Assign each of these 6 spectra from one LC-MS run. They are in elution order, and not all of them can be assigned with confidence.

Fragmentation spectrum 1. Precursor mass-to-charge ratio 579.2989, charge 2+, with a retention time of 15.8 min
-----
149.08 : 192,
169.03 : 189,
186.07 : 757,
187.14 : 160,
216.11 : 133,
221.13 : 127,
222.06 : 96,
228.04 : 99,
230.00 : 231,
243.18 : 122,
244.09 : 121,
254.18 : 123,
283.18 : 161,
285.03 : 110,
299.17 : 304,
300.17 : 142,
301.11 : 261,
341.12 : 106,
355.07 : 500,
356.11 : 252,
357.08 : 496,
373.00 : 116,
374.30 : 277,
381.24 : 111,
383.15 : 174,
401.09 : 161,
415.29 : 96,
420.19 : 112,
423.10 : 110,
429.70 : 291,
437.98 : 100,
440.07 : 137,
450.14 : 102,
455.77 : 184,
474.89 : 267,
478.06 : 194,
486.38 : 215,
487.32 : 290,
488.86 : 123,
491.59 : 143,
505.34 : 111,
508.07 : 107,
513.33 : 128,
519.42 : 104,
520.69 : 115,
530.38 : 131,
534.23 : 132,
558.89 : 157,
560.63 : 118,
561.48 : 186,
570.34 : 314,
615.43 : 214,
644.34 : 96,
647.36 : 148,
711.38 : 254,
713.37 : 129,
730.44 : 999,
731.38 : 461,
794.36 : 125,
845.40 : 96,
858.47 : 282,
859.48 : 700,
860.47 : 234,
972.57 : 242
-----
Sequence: ANLEDQIAGAR
Match confidence: 0.95
Elemental formula: C47H80N16O18
Mass error: -0.3 ppm
Share of listed intensity explained: 38%
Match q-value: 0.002
Stretches of unproven order: A1-N2, A8-R11
Peak assignments: 169.03 is b(2)-NH3; 186.07 is b(2); 299.17 is b(3); 374.30 is y(4); 487.32 is y(5); 570.34 is precursor-H2O^2+; 615.43 is y(6); 713.37 is y(7)-NH3; 730.44 is y(7); 731.38 is y(7) iso1; 859.48 is y(8); 860.47 is y(8) iso1; 972.57 is y(9)

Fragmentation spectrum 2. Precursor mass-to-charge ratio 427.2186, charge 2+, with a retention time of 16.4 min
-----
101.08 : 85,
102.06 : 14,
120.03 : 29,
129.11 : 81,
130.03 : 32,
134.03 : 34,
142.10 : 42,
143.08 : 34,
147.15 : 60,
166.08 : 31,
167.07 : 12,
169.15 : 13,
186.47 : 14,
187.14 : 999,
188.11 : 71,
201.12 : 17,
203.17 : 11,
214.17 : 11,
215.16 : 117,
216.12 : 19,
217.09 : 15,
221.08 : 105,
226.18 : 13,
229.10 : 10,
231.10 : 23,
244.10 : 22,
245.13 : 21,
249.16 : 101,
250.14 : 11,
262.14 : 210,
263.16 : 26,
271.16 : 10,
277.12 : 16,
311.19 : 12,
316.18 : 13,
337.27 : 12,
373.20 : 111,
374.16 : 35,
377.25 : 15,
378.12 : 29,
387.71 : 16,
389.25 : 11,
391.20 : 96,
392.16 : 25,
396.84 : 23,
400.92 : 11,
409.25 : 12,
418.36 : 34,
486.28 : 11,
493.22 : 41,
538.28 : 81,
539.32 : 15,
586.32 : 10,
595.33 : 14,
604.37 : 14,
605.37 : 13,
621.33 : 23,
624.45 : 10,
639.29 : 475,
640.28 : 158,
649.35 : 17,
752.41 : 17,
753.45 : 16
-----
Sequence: TITFEDK
Match confidence: 0.95
Elemental formula: C38H60N8O14
Mass error: -0.3 ppm
Share of listed intensity explained: 69%
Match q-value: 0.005
Stretches of unproven order: T1-I2
Peak assignments: 120.03 is Imm-F; 129.11 is y(1)-H2O; 147.15 is y(1); 187.14 is a(2); 215.16 is b(2); 244.10 is y(2)-H2O; 262.14 is y(2); 373.20 is y(3)-H2O; 391.20 is y(3); 392.16 is y(3) iso1; 418.36 is precursor-H2O^2+; 538.28 is y(4); 539.32 is y(4) iso1; 621.33 is y(5)-H2O; 639.29 is y(5); 640.28 is y(5) iso1

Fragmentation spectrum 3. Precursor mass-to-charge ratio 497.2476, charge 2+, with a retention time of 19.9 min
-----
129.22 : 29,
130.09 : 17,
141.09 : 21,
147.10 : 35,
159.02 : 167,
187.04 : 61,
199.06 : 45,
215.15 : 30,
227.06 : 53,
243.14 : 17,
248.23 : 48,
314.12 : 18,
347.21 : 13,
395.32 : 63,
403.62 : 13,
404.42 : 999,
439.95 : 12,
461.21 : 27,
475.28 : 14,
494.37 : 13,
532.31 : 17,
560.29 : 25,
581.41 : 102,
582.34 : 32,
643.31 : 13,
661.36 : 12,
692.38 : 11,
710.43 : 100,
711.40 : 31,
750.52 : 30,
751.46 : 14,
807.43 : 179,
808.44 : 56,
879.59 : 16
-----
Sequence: DAPESFVTK
Match confidence: 0.99
Elemental formula: C44H68N10O16
Mass error: -0.8 ppm
Share of listed intensity explained: 80%
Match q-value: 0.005
Stretches of unproven order: D1-A2, S5-F6
Peak assignments: 129.22 is y(1)-H2O; 147.10 is y(1); 159.02 is a(2); 187.04 is b(2); 248.23 is y(2); 347.21 is y(3); 404.42 is y(7)^2+; 581.41 is y(5); 582.34 is y(5) iso1; 692.38 is y(6)-H2O; 710.43 is y(6); 711.40 is y(6) iso1; 807.43 is y(7); 808.44 is y(7) iso1

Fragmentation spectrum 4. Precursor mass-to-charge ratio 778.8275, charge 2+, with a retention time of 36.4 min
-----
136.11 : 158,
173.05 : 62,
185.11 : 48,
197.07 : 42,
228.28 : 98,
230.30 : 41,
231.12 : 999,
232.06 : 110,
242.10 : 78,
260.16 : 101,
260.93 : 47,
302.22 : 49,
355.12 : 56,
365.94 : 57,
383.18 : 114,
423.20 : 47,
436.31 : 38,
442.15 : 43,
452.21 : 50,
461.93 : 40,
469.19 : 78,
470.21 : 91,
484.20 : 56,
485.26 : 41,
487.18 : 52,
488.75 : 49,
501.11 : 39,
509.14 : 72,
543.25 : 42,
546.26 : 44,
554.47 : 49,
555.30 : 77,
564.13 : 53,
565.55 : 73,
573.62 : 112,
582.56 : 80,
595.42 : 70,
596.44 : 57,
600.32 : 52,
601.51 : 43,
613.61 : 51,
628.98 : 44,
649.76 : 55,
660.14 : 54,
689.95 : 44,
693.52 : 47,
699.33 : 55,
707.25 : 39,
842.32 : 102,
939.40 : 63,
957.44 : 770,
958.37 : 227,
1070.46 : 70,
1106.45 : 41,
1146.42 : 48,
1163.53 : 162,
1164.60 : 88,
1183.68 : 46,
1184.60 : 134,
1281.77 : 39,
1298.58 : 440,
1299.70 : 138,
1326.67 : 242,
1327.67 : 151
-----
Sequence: unassigned

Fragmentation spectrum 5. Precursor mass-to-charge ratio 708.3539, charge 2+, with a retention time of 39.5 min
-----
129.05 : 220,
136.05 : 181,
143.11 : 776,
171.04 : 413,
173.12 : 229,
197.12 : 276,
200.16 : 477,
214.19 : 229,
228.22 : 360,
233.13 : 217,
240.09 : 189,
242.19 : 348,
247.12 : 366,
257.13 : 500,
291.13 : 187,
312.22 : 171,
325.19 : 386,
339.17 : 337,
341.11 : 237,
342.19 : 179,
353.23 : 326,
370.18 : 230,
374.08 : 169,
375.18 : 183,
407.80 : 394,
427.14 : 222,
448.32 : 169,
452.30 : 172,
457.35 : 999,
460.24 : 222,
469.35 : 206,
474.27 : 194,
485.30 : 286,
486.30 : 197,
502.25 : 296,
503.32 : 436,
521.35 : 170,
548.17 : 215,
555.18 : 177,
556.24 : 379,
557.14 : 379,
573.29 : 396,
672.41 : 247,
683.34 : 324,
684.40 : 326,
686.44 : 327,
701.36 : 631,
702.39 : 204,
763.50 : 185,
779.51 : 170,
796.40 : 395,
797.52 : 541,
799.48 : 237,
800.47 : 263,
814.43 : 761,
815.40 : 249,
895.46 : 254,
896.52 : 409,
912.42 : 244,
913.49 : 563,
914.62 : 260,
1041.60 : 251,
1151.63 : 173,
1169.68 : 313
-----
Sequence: no peptide assigned

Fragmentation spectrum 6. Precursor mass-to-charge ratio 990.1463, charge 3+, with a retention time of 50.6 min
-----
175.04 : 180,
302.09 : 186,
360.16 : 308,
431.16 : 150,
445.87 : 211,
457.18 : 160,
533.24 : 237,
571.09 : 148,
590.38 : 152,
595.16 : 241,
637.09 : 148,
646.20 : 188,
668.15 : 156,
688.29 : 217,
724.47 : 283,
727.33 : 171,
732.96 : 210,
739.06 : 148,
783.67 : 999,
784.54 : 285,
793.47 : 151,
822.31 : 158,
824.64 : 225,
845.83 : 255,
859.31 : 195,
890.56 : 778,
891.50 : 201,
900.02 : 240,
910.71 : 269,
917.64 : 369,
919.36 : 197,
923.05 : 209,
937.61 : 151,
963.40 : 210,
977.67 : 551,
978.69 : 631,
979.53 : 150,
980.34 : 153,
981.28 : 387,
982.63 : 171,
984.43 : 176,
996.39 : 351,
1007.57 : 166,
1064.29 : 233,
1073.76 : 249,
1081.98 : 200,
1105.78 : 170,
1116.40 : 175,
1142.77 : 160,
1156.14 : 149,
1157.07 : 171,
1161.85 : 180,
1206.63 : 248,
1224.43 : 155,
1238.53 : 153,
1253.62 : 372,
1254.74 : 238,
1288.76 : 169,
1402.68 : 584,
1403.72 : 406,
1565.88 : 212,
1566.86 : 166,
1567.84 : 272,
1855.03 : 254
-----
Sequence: unidentified

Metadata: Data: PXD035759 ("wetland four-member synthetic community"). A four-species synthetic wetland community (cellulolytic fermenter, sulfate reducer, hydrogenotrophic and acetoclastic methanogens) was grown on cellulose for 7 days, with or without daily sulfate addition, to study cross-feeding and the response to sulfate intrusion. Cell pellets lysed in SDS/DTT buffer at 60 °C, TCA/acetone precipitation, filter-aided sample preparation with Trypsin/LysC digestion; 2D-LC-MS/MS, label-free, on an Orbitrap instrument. The sample: organism: Ruminiclostridium cellulolyticum + Desulfovibrio vulgaris + Methanospirillum hungatei + Methanosaeta concilii; strain: H10 + Hildenborough + JF-1 + GP6; material: cells (quad-culture cell pellet); medium: modified VM medium with 10 g/L cellulose. The protease used was trypsin. How were the spectra acquired? On LTQ Orbitrap Elite, using HCD. Fragments were measured at unit resolution, so match them within 0.5 m/z.